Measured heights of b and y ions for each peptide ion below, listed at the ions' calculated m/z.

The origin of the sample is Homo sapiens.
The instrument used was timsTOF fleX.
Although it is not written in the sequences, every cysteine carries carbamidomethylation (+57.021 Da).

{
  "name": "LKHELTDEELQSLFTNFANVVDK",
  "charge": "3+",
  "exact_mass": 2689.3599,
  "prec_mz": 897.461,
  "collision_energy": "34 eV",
  "mass": [242.186,262.140,361.208,379.245,453.738,460.277,483.748,504.261,508.288,548.269,574.320,577.796,604.812,621.372,634.338,645.357,668.841,677.854,712.357,722.420,741.883,768.899,792.425,798.425,837.446,842.433,862.946,892.957,906.468,927.468,949.978,966.489,1007.516,1023.513,1035.505,1059.031,1092.047,1095.532,1116.053,1154.584,1156.568,1165.587,1208.616,1215.121,1225.098,1267.668,1272.635,1336.674,1354.700,1423.706,1482.759,1683.859],
  "height": [15,22,33,13,9,17,13,13,8,11,32,32,25,19,21,44,70,19,39,32,30,100,34,15,19,71,8,56,54,4,28,12,55,30,19,19,7,13,28,53,11,22,15,11,11,9,12,8,9,9,4,2],
  "ion": ["b2","y2","y3","b3","y8 2+","y4","b8 2+","y9 2+","b4","b9 2+","y5","y10 2+","b10 2+","b5","y11 2+","y6","b11 2+","y12 2+","b12 2+","b6","y13 2+","b13 2+","y7","y14 2+","b7","b14 2+","y15 2+","b15 2+","y8","y16 2+","b16 2+","b8","y9","b17 2+","y18 2+","b18 2+","y19 2+","b9","b19 2+","y10","y20 2+","b20 2+","b10","b21 2+","y21 2+","y11","b22 2+","b11","y12","b12","y13","b14"]
}

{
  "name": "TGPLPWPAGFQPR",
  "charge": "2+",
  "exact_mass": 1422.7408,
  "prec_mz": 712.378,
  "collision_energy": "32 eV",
  "mass": [256.129,272.172,369.213,466.266,547.299,604.320,652.345,675.357,772.410,820.435,877.457,958.489,1024.525,1055.542,1152.584,1168.626],
  "height": [54,48,33,36,33,44,20,24,76,29,31,6,39,100,72,34],
  "ion": ["b3","y2","b4","b5","y4","y5","b6","y6","y7","b8","b9","y8","b10","y9","b11","y10"]
}

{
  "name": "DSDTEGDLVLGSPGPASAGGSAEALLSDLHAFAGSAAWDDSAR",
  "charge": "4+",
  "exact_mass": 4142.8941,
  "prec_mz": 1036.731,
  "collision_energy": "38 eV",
  "mass": [410.683,548.183,563.242,627.281,720.232,749.321,820.358,833.316,845.384,888.900,891.396,932.384,945.442,978.428,1035.449,1037.503,1045.468,1102.024,1102.490,1106.486,1137.543,1189.522,1209.570,1238.080,1273.599,1343.596,1401.160,1478.197],
  "height": [74,47,100,61,67,87,62,66,67,75,61,92,44,56,10,78,69,87,62,70,64,21,62,93,64,29,91,78],
  "ion": ["y7 2+","b5","y5","y12 2+","b7","y6","y7","b8","y16 2+","y17 2+","y8","b9","y18 2+","y9","y10","y20 2+","b10","y21 2+","b11","y11","y22 2+","b12","y24 2+","y25 2+","y26 2+","b14","y29 2+","y31 2+"]
}

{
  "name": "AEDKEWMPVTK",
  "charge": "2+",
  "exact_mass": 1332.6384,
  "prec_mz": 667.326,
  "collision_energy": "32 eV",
  "mass": [248.160,316.114,444.209,444.282,575.322,759.331,761.401,890.371,890.444,987.424,1086.492,1187.540],
  "height": [71,25,28,100,51,29,25,42,79,24,26,29],
  "ion": ["y2","b3","b4","y4","y5","b6","y6","b7","y7","b8","b9","b10"]
}

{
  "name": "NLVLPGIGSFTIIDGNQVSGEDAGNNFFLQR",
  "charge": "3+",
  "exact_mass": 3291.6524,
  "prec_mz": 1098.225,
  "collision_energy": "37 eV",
  "mass": [303.178,412.724,440.287,563.330,684.321,707.445,710.398,727.837,824.441,984.446,995.506,1097.530,1148.054,1212.699,1293.615,1325.783,1427.194,1454.666,1483.736],
  "height": [57,77,100,57,50,53,40,49,35,74,31,37,34,25,52,16,53,43,58],
  "ion": ["y2","y6 2+","b4","y4","y12 2+","b7","y5","y13 2+","y6","y18 2+","y8","y20 2+","y21 2+","b12","y24 2+","b13","y27 2+","y13","y28 2+"]
}

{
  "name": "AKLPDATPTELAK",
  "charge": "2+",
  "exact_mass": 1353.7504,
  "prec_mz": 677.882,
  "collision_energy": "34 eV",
  "mass": [313.223,331.234,410.276,525.303,596.340,658.377,697.388,759.425,830.462,945.489,1024.531,1042.542,1137.615,1155.626,1208.652],
  "height": [65,28,32,31,18,36,23,49,30,10,13,100,47,54,30],
  "ion": ["b3","y3","b4","b5","b6","y6","b7","y7","y8","y9","b10","y10","b11","y11","b12"]
}